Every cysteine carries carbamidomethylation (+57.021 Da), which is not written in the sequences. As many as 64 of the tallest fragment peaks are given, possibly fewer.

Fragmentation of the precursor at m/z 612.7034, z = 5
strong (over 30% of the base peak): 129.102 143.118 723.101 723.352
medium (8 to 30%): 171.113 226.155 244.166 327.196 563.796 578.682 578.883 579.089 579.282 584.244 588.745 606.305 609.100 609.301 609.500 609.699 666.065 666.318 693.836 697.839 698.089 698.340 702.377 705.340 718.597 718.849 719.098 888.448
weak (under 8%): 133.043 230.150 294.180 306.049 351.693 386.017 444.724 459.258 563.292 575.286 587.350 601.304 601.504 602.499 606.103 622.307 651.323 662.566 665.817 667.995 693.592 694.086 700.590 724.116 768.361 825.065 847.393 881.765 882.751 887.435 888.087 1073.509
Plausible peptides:
#1 GITKENEREGEKREEEKEGEDKSQPK 90%
Modified residues: none
Molecular formula: C124H207N39O51
Matched intensity: 42%
Cleavages seen: 9 of 25
Taxon: Homo sapiens
Observed mass: 3058.481 Da
Order not shown by the fragments: T3-K4, E5-E11, K12-E18, G19-E20, S23-Q24, P25-K26
Explained peaks: y2 244.166, y4 459.258, y5 587.350, y5^2 294.180, y6 702.377, y6^2 351.693, y8 888.448, y8^2 444.724, y15^3 606.305, y22^3 887.435, y24^5 578.682, y25^5 601.304, b2 171.113, b11^2 622.307, b21^3 825.065, y1-18 129.102, y2-18 226.155, y12-17^2 693.836, a2 143.118, precursor-18^5 609.100, precursor-17^5 609.301, y24^5 iso1 578.883, y24^5 iso2 579.089, y25^5 iso1 601.504, precursor-17^5 iso1 609.500, precursor-17^5 iso2 609.699

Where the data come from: This sample is of Homo sapiens origin. The sample: clinical group: histologically normal; time: fetal; material: gut; extract: basic reversed-phase peptide fractionation; method: basic reversed-phase fractionation, LTQ Orbitrap Elite; fraction: 01. Enzyme used for proteolysis: trypsin. Spectra were acquired by HCD fragmentation.